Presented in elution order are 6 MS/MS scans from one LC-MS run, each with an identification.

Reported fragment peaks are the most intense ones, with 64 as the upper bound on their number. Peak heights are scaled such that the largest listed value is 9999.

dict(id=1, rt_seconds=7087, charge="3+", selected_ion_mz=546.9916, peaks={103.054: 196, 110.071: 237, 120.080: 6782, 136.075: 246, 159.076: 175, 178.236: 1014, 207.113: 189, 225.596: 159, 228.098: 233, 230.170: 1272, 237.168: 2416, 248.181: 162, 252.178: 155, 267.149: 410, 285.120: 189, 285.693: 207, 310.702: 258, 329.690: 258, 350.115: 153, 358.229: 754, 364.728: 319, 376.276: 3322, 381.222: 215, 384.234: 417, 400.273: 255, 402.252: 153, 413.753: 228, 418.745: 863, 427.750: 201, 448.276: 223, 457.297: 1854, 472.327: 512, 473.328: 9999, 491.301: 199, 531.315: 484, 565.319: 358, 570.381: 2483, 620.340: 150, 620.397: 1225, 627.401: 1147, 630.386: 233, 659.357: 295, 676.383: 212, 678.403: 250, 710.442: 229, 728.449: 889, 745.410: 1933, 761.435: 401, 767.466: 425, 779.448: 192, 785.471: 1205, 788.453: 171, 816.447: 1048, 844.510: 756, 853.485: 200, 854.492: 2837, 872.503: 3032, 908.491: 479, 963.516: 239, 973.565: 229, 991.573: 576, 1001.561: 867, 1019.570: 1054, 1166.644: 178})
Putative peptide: [+229.1629]-QVIGTGSFFPK[+229.1629]
Confidence: 99%
Labelled peaks: y2 473.328; F immonium 120.080; y1 376.276; b7 872.503; y5 854.492; b3 570.381; y2²⁺ 237.168; b2 457.297; whole tag 230.170; y3 620.397; b6 785.471; b4 627.401; b8 1019.570; b5 728.449; b8-H2O 1001.561; y5-H2O²⁺ 418.745; a7 844.510; b1 358.229; a8 991.573; y4 767.466; y4²⁺ 384.234; y3²⁺ 310.702; b5-H2O 710.442; y5²⁺ 427.750; b9 1166.644; internal-GT 159.076

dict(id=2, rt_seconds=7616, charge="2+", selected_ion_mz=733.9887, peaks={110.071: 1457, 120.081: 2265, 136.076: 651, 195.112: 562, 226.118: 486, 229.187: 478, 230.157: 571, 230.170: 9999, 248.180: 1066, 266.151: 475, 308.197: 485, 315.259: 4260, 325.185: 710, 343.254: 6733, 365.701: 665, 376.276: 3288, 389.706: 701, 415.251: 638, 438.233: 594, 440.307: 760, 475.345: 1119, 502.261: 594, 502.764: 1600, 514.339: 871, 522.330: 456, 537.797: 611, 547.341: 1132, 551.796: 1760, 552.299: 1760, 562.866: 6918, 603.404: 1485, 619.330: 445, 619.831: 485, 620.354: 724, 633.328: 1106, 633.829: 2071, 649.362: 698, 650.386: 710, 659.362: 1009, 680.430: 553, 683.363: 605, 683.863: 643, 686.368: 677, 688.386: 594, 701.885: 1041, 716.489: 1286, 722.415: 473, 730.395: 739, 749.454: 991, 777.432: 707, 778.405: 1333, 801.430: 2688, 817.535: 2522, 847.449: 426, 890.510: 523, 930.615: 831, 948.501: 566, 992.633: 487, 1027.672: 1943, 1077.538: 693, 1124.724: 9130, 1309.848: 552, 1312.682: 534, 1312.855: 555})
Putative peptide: [+229.1629]-LPPITLQVK[+229.1629]
Confidence: 99%
Labelled peaks: whole tag 230.170; y8 1124.724; y8²⁺ 562.866; b1 343.254; a1 315.259; y1 376.276; y5 817.535; y7 1027.672; y3 603.404; y4 716.489; y2 475.345; y7²⁺ 514.339; y6 930.615; b2 440.307; internal-PPITLQ 650.386; internal-PP 195.112; b7 992.633; internal-PPI 308.197; internal-PPITL 522.330

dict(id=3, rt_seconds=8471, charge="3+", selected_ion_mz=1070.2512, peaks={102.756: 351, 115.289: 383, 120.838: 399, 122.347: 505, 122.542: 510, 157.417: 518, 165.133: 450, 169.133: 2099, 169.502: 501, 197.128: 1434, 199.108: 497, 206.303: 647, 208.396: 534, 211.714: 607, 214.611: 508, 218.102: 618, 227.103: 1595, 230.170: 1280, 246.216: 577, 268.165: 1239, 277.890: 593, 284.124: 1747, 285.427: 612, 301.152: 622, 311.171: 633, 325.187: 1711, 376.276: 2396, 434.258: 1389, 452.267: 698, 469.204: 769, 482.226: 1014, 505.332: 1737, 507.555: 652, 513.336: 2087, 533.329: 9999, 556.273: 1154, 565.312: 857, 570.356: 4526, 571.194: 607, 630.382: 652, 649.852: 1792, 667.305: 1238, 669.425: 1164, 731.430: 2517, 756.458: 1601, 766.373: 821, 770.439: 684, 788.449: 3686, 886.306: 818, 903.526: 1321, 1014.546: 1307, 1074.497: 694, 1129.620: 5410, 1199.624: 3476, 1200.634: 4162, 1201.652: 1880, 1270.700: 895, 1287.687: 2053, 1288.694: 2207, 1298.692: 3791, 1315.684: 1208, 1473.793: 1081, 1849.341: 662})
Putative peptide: [+229.1629]-FGVPTGPEGQVPVAGLSVSAPEFSVGHK[+229.1629]
Confidence: 99%
Labelled peaks: b3 533.329; y8 1129.620; y3 570.356; b10 iso1 1200.634; b11 1298.692; b6 788.449; b10 1199.624; b5 731.430; y1 376.276; y10 iso1 1288.694; internal-VP-CO 169.133; y2 513.336; y10 1287.687; internal-GPE 284.124; a3 505.332; internal-QVP 325.187; y5 756.458; internal-PE 227.103; internal-VP 197.128; b2 434.258; y6 903.526; b8 1014.546; whole tag 230.170; internal-PVA 268.165; y4 669.425; y12 1473.793; internal-PTGPE 482.226; a11 1270.700; y8²⁺ 565.312; y6²⁺ 452.267; b6-H2O 770.439; b4 630.382; internal-PT 199.108

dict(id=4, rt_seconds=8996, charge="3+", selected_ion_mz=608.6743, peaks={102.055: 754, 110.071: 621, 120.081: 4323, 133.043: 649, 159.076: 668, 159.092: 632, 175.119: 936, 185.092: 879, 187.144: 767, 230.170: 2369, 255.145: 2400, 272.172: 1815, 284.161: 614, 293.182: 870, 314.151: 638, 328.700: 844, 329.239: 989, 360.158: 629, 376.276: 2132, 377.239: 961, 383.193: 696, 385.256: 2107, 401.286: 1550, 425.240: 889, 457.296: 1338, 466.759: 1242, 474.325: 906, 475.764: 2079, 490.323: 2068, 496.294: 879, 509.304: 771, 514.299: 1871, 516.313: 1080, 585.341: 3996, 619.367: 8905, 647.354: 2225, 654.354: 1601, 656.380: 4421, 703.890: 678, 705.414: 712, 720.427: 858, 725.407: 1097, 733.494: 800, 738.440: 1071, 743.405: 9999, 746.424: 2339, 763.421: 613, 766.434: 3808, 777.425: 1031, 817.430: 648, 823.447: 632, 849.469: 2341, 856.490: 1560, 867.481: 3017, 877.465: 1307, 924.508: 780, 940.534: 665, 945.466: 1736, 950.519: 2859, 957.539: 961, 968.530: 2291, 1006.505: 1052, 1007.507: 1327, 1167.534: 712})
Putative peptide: [+229.1629]-FLEFTTLSAAELPR
Confidence: 99%
Labelled peaks: y7 743.405; b3 619.367; F immonium 120.081; y5 585.341; b4 766.434; b5 867.481; b6-H2O 950.519; y2-NH3 255.145; whole tag 230.170; b5-H2O 849.469; b6 968.530; y3 385.256; b2 490.323; y4 514.299; y2 272.172; y8 856.490; a4 738.440; b1 377.239; y9 957.539; y1 175.119; y4-H2O 496.294; E immonium 102.055; internal-SA 159.076; a6 940.534
Probably co-isolated: [+229.1629]-VQQAC[+57.0215]EMVMDILR/3 at m/z 607.98, with y3 401.286; b2 457.296; y4 516.313; y5 647.354; y6 746.424; y7 877.465; b6 945.466; y8 1006.505

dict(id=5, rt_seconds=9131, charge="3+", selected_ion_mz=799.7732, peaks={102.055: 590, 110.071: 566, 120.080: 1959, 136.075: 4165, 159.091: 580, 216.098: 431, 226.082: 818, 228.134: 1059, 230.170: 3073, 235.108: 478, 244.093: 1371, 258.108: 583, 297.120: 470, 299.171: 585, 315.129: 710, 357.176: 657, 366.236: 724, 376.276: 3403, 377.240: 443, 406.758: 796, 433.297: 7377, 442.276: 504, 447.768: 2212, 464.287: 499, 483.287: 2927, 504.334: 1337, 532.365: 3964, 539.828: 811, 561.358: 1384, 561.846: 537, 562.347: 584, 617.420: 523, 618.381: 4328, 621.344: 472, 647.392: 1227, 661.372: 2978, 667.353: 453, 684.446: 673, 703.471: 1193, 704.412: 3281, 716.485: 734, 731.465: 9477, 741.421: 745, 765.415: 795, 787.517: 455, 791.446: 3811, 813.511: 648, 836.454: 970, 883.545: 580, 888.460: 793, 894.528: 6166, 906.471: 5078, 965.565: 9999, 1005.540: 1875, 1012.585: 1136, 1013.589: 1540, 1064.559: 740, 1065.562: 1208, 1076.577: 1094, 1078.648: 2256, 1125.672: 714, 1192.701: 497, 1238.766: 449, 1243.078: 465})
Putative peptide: [+229.1629]-FALGIYAINEAVDSGDVGK[+229.1629]
Confidence: 99%
Labelled peaks: b7 965.565; b5 731.465; y2 433.297; b6 894.528; y7 906.471; b4 618.381; Y immonium 136.075; y3 532.365; y6 791.446; y1 376.276; y5 704.412; whole tag 230.170; b8 1078.648; F immonium 120.080; y8 1005.540; b3 561.358; internal-NE 244.093; y4 647.392; a5 703.471; y9 1076.577; internal-IN 228.134; internal-NE-H2O 226.082; y7-H2O 888.460; internal-NEA 315.129; internal-INE 357.176; E immonium 102.055; internal-AIN 299.171; b9 1192.701; internal-YA 235.108; internal-NEA-H2O 297.120; b1 377.240; internal-NE-CO 216.098

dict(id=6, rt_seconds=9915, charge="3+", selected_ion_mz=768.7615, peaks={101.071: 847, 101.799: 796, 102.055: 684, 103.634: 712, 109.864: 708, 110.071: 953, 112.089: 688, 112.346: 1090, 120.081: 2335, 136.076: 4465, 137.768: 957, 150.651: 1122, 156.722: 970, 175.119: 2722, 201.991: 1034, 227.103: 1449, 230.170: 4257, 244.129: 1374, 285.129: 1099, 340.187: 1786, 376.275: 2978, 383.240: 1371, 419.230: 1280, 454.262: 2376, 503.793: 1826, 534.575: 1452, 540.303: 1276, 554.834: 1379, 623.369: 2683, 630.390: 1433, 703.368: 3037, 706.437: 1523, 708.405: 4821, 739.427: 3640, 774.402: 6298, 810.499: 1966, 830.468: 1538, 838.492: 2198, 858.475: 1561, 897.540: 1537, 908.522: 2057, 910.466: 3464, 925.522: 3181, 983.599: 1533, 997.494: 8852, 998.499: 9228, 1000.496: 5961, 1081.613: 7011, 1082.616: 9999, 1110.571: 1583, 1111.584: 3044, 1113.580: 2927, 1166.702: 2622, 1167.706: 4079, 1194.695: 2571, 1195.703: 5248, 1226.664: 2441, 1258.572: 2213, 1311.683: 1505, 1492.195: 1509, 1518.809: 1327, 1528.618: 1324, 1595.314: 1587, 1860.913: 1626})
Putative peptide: [+42.0106]-ALRWGIVSVGLISSDFTTALR
Confidence: 99%
Labelled peaks: y9 iso1 998.499; y9 997.494; b10 1081.613; y6 708.405; b6 739.427; y8 910.466; b8 925.522; y1 175.119; a11 1166.702; b11 1194.695; b8-H2O²⁺ 454.262; F immonium 120.081; b7 838.492; a7 810.499; b9-H2O²⁺ 503.793; y10 1110.571; internal-SVG 244.129; b3 383.240

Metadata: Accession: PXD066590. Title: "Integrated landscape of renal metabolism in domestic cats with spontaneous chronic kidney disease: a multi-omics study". Sample organism: Felis catus. The sample: material: kidney medulla. Enzyme: trypsin. Measurements were performed with Orbitrap Fusion Lumos as the instrument.